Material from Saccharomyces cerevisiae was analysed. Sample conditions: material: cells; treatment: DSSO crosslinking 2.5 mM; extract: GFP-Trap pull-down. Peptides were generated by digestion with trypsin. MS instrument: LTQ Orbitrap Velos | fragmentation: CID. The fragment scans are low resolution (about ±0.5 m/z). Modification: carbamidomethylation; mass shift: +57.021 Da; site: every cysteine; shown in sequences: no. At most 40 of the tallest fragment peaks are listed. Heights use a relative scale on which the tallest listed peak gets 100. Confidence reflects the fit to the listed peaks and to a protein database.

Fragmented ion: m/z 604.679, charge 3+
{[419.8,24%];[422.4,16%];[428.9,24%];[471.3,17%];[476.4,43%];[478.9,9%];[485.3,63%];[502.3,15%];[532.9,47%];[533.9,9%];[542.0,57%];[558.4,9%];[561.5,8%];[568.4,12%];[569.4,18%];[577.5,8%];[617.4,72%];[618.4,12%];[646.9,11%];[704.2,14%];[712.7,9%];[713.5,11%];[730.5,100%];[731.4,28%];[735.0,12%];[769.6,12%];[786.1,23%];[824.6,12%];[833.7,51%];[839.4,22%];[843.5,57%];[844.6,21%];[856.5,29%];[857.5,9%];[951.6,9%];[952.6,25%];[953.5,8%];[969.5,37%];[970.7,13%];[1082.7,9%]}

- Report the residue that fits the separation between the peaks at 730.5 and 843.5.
  The separation is 113.0, consistent with leucine or isoleucine (L/I) at residue mass 113.1.

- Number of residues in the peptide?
  The peptide is 15 residues long.

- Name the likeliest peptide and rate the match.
  QLSREELIILDNLQK
Estimated confidence: 0.99
Could also be: none in contention

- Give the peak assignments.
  {"419.8": "b7-H2O 2+", "422.4": "y7 2+", "428.9": "b7 2+", "476.4": "b8-H2O 2+", "478.9": "y8 2+", "485.3": "b4 or b8 2+", "502.3": "y4", "532.9": "b9-H2O 2+", "542.0": "b9 2+", "617.4": "y5", "618.4": "y5 iso1", "646.9": "b11-H2O 2+", "730.5": "y6", "731.4": "y6 iso1", "769.6": "b13 2+", "786.1": "y13 2+", "824.6": "b14-H2O 2+", "833.7": "b14 2+", "843.5": "y7", "844.6": "y7 iso1", "856.5": "b7", "857.5": "b7 iso1", "969.5": "b8", "970.7": "b8 iso1", "1082.7": "b9"}

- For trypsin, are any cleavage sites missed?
  Number missed: 1, directly after R4.

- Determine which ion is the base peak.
  That's y6 at m/z 730.5, in other words the last 6 residues (LDNLQK), charge 1+.

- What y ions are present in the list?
  y4, y5, y6, y7, y8 and y13.